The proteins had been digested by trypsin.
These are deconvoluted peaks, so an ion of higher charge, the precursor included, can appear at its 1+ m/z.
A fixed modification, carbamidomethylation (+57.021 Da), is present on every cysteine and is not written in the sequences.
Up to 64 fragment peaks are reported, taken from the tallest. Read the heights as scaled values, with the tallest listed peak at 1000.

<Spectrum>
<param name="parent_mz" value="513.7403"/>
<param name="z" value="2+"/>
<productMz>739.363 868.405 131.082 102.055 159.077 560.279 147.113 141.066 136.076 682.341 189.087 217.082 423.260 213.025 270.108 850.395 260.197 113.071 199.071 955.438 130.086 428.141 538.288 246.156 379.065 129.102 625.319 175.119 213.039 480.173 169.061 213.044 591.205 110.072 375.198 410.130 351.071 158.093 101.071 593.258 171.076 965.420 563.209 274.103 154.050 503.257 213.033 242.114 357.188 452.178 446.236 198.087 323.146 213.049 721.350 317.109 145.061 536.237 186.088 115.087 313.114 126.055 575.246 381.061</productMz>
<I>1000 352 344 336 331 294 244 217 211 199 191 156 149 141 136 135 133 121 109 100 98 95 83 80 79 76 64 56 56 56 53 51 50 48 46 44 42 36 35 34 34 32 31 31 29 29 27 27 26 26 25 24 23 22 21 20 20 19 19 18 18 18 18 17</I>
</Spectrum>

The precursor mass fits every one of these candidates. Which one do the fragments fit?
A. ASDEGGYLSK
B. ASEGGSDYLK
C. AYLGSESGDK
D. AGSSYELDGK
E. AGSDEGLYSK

B
In terms of matched b and y ions, the counts are 5 for A, 10 for B, 2 for C, 2 for D and 2 for E.

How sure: 99%
Peak annotations:
y1 147.113
y2 260.197
y3 423.260
y4 538.288
y5 625.319
y6 682.341
y7 739.363
y8 868.405
y9 955.438
b2 159.077
y1-H2O 129.102
y1-NH3 130.086
y7-H2O 721.350
y8-H2O 850.395
b2-H2O 141.066
b3-H2O 270.108
a2 131.082
int(GS) 145.061
int(SE-CO) 189.087
int(SE-H2O) 199.071
int(SE) 217.082
int(SEG) 274.103
int(GGSD) 317.109
Imm-E 102.055
Imm-Y 136.076